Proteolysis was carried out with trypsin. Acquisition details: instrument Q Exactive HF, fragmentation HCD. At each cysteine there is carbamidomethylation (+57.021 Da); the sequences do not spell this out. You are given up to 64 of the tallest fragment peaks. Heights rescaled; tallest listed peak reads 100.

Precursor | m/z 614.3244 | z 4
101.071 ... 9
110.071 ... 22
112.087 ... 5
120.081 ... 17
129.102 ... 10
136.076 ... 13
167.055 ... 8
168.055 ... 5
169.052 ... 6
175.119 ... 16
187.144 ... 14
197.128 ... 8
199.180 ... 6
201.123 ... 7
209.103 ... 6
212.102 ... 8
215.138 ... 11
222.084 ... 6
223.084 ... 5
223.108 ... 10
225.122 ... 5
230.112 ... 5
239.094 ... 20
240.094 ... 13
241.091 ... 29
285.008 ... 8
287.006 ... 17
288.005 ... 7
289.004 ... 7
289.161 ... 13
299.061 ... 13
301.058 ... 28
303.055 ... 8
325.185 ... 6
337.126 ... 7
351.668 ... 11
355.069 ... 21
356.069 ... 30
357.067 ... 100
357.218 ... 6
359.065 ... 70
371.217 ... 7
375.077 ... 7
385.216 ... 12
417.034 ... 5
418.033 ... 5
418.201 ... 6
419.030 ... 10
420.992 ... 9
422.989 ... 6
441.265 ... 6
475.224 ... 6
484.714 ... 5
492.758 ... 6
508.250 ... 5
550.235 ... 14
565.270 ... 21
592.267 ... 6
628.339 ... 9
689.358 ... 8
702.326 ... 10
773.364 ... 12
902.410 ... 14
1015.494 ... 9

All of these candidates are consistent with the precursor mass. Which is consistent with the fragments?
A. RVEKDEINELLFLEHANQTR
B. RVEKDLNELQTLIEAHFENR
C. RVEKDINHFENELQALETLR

Chosen: B (RVEKDLNELQTLIEAHFENR).

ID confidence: very high, 99%
Interpreted peaks: immonium Q (101.071), immonium H (110.071), immonium R-17 (112.087), b2-17^2 (120.081), y1 (175.119), y2 (289.161), y5^2 (351.668), a3 (357.218), b6^2 (371.217), b3 (385.216), y3 (418.201), b8^2 (492.758), y8^2 (508.250), y4 (565.270), b5 (628.339), y5 (702.326), y6 (773.364), y7 (902.410), y8 (1015.494)